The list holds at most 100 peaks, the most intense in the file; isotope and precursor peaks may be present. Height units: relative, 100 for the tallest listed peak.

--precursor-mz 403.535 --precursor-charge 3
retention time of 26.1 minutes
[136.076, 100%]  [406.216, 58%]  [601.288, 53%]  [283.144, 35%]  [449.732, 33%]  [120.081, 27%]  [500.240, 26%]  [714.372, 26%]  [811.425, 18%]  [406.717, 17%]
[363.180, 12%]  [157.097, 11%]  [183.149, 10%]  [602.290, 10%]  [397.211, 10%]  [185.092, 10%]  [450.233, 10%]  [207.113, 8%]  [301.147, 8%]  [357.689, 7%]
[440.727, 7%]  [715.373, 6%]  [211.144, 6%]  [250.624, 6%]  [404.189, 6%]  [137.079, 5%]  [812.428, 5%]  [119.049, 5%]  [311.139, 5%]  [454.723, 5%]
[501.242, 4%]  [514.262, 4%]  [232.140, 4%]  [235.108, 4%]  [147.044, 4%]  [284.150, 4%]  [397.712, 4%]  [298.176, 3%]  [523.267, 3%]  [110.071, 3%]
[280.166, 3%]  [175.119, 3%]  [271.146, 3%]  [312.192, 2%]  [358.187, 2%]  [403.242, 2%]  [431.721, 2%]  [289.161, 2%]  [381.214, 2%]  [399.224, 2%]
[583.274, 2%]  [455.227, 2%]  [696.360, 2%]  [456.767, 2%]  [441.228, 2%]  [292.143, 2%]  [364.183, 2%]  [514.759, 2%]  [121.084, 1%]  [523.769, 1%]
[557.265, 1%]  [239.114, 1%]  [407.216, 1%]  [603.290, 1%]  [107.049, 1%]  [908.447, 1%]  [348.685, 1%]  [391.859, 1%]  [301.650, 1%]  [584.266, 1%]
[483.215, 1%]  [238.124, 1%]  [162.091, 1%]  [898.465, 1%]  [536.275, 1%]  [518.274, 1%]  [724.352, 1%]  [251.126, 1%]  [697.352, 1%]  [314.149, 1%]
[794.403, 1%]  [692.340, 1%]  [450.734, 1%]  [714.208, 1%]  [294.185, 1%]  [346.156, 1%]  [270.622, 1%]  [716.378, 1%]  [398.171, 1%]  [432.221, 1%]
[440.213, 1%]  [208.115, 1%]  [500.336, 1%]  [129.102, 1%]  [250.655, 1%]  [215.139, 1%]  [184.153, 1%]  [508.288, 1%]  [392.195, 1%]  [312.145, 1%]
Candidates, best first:
1) YFSPLTHMGR - 0.99
Mods: none
Molecular formula: C55H81N15O14S
Calculated mass: 1207.5808 Da
Matched intensity: 92%
Bonds covered: 9 of 9
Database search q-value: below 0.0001
Taxon: Cellulophaga lytica
Peaks accounted for:
110.07 → H immonium
120.08 → F immonium
121.08 → F immonium 13C
136.08 → Y immonium
137.08 → Y immonium 13C
157.10 → internal SP-CO
175.12 → y1
183.15 → internal PL-CO
184.15 → internal PL-CO 13C
185.09 → internal SP
207.11 → internal FS-CO
208.12 → internal FS-CO 13C
211.14 → internal PL
215.14 → internal LT
232.14 → y2
235.11 → internal FS
239.11 → internal TH
250.62 → y4^2
251.13 → y4^2 13C
271.15 → y7^3
280.17 → internal SPL-H2O
283.14 → a2
284.15 → a2 13C
292.14 → y5-H2O^2
298.18 → internal SPL
301.15 → y5^2
301.65 → y5^2 13C
311.14 → b2
312.15 → b2 13C
312.19 → internal PLT
346.16 → y3-NH3
348.69 → y6-H2O^2
357.69 → y6^2
358.19 → y6^2 13C
363.18 → y3
364.18 → y3 13C
397.21 → y7-H2O^2
397.71 → y7-H2O^2 13C
398.17 → b3
399.22 → internal SPLT
406.22 → y7^2
406.72 → y7^2 13C
407.22 → y7^2 13C2
440.73 → y8-H2O^2
441.23 → y8-H2O^2 13C
449.73 → y8^2
450.23 → y8^2 13C
450.73 → y8^2 13C2
483.22 → y4-NH3
500.24 → y4
501.24 → y4 13C
514.26 → y9-H2O^2
514.76 → y9-H2O^2 13C
523.27 → y9^2
523.77 → y9^2 13C
583.27 → y5-H2O
584.27 → y5-NH3
601.29 → y5
602.29 → y5 13C
603.29 → y5 13C2
696.36 → y6-H2O
697.35 → y6-NH3
714.37 → y6
715.37 → y6 13C
716.38 → y6 13C2
794.40 → y7-NH3
811.43 → y7
812.43 → y7 13C

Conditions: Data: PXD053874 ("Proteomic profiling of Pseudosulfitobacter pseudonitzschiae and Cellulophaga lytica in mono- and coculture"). The study's record names Cellulophaga lytica and Pseudosulfitobacter pseudonitzschiae. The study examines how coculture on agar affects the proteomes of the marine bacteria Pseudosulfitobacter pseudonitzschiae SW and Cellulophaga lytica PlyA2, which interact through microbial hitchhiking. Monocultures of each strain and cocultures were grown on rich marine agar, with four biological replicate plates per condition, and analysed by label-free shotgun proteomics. Sample details: material: cells from agar colonies; medium: RMAR agar (1.2% agar). Digestion: trypsin. Instrument and fragmentation method: Orbitrap Exploris 480, HCD.